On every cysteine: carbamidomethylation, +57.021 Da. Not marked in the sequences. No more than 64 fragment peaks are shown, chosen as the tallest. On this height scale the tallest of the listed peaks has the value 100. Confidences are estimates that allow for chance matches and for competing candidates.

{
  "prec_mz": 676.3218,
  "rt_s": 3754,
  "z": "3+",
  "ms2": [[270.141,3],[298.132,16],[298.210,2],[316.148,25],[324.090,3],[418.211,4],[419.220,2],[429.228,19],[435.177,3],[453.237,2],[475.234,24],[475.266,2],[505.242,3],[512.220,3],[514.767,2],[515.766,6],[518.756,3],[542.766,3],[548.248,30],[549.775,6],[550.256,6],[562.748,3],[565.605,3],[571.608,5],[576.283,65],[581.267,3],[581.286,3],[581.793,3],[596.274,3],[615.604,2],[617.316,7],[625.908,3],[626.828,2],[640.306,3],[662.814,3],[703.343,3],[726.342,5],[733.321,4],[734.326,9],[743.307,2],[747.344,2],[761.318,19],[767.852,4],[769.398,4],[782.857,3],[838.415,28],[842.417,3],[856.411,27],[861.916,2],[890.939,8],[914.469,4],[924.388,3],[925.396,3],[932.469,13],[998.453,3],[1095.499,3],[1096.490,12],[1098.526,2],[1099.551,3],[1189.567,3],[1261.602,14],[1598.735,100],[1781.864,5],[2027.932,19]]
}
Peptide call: DSLLPKDYPCYVTGWGR
Certainty: very high
Modifications: only the fixed ones | Molecular formula: C92H135N23O27S | Theoretical neutral mass: 2025.9618 Da | Error: -9.0 ppm | Organism: Homo sapiens | Neutral mass: 2025.944 Da
Ions assigned: 298.132 = b(3)-H2O, 316.148 = b(3), 418.211 = y(3), 429.228 = b(4), 475.234 = y(4), 548.248 = y(9)++, 576.283 = y(5), 726.342 = b(12)++, 761.318 = internal-PKDYPC, 767.852 = b(13)-H2O++, 769.398 = b(7), 838.415 = y(7), 856.411 = y(14)++, 914.469 = b(8)-H2O, 932.469 = b(8), 998.453 = y(8), 1095.499 = y(9), 1189.567 = b(10), 1598.735 = y(13)

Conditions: enzyme=trypsin.